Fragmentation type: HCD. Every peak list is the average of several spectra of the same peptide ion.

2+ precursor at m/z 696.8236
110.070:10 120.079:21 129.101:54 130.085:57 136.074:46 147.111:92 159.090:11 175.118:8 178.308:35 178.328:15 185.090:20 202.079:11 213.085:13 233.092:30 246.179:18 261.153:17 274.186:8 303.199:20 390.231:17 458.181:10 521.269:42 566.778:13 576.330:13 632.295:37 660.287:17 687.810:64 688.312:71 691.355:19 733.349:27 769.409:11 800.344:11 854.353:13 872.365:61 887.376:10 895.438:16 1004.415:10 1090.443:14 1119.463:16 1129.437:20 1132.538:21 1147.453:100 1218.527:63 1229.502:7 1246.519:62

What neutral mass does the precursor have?
Multiplying (m/z − 1.00728) by 2 gives a neutral mass of 1391.633 Da.

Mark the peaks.
y1 +K = 147.11, y2 +V = 246.18, y3 +G = 303.20, y4 +S = 390.23, y5 +M = 521.27, y7 +PD = 733.35, y10 +GWR = 1132.54, y10^2 = 566.78, y11^2 +M = 632.30, b5 = 660.29, b7 +PD = 872.37, b9 +MS = 1090.44, b10 +G = 1147.45, b11 +V = 1246.52, y1-18 = 129.10, y1-17 = 130.09, b7-18 = 854.35, b10-18 = 1129.44, b11-17 = 1229.50, a2 = 233.09, a10 = 1119.46, a11 = 1218.53, precursor-18^2 = 687.81, precursor-17^2 = 688.31, int(PD-28) = 185.09, int(PD) = 213.09, imm. W = 159.09

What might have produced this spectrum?
EMGWRPDMSGVK
Conf.: almost certain, 99%
Not ruled out: none

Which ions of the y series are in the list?
y1, y2, y3, y4, y5, y7, y10 and y11.

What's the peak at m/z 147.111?
m/z 147.111 is y1: the last residue (K), charge 1+.

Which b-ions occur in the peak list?
b5, b7, b9, b10 and b11.

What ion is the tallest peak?
The peak at m/z 1147.453 belongs to b10, i.e. the first 10 residues (EMGWRPDMSG), charge 1+.